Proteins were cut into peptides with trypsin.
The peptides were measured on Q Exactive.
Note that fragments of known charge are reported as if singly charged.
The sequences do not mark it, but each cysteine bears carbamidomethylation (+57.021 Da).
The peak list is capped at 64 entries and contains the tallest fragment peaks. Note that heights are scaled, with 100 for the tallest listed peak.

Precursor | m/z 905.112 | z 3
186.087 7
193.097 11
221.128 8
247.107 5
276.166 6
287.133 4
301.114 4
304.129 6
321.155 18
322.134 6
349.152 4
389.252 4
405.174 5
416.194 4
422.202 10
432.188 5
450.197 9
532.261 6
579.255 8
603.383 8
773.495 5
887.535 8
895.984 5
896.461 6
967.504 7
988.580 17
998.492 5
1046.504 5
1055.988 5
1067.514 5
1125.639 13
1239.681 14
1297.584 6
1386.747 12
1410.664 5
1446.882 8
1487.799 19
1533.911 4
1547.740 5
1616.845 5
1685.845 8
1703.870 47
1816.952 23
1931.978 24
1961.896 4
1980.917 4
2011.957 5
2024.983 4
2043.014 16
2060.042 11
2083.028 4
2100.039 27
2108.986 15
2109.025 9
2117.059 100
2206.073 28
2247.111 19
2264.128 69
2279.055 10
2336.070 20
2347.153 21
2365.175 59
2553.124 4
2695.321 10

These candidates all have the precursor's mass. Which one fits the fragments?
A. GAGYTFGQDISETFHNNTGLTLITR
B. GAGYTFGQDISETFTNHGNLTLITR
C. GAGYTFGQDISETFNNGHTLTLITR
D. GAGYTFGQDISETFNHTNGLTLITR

Option D. Matched ions (b and y): 20 for A, 19 for B, 19 for C and 22 for D.

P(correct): 99%
What each peak is: 186.087 b3 | 276.166 y2 | 301.114 int. GQD | 321.155 a4 | 349.152 b4 | 389.252 y3 | 422.202 a5 | 432.188 b5-H2O | 450.197 b5 | 579.255 b6-H2O | 603.383 y5 | 773.495 y7 | 887.535 y8 | 988.580 y9 | 1055.988 b20²⁺ | 1125.639 y10 | 1239.681 y11 | 1386.747 y12 | 1487.799 y13 | 1616.845 y14 | 1685.845 y15-H2O | 1703.870 y15 | 1816.952 y16 | 1931.978 y17 | 2043.014 y18-NH3 | 2060.042 y18 | 2100.039 y19-NH3 | 2117.059 y19 | 2247.111 y20-NH3 | 2264.128 y20 | 2347.153 y21-H2O | 2365.175 y21